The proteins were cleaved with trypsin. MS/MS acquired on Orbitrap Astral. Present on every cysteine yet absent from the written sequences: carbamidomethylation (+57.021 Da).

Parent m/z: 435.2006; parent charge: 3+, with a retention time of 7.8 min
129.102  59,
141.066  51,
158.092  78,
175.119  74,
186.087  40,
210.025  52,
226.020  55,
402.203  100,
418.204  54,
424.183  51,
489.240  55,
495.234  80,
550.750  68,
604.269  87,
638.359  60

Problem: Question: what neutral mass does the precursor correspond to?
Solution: The calculation (m/z − 1.00728) × 3 returns 1302.580 Da.

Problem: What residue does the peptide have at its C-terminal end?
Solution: Arginine, R.

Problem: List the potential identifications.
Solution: NAEADAKDAQDR
Est. probability: 99%

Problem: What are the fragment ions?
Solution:
* 158.092 = a2
* 175.119 = y1
* 186.087 = b2
* 402.203 = y7 2+
* 418.204 = y3
* 489.240 = y4
* 495.234 = y9 2+
* 550.750 = y10-H2O 2+
* 604.269 = y5

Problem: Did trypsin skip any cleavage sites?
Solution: 1 skipped, after K7.

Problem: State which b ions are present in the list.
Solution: b2.

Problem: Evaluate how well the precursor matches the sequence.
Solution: Referenced to the computed m/z of 435.2006, the error is 0.0 ppm.